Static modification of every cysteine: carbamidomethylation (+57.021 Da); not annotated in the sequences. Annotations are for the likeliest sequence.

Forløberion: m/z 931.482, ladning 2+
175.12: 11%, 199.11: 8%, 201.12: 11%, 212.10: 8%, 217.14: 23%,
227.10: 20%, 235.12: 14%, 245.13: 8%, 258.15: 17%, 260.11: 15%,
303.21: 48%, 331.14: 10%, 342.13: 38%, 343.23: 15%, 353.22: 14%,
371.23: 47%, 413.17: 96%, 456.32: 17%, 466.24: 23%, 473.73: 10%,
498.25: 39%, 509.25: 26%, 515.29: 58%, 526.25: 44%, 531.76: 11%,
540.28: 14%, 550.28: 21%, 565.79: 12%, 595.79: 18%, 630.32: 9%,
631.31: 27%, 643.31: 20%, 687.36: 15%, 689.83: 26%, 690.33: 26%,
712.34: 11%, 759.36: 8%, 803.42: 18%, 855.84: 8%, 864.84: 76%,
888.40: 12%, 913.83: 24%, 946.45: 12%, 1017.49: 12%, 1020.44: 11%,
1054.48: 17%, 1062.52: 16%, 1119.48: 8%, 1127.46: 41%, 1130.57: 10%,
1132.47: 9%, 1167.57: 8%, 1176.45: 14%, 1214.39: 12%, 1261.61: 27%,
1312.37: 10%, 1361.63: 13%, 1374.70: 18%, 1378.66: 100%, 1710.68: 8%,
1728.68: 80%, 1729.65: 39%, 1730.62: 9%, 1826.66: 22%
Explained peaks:
1054.48 y9+
1167.57 y10+ +L
1378.66 y12+ +PN
689.83 y12++
201.12 b2+ +IS
371.23 b4+ +LG
1361.63 y12-NH3+
353.22 b4-H2O+
343.23 a4+
690.33 y12++ iso1
Likeliest peptide: ISLGIPNLGNTSQQEYK, high, 90%
Chemical formula: C81H132N22O28
Explained intensity: 19%
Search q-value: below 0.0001
Neutral mass: 1860.949 Da

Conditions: Derived from Cricetulus griseus. Conditions of this sample: strain: CHO-K1 (monoclonal antibody producing); material: cells; medium: SFM-II; treatment: temperature shift to 31 °C. Digestion was done with trypsin. These are HCD spectra acquired on Orbitrap Eclipse.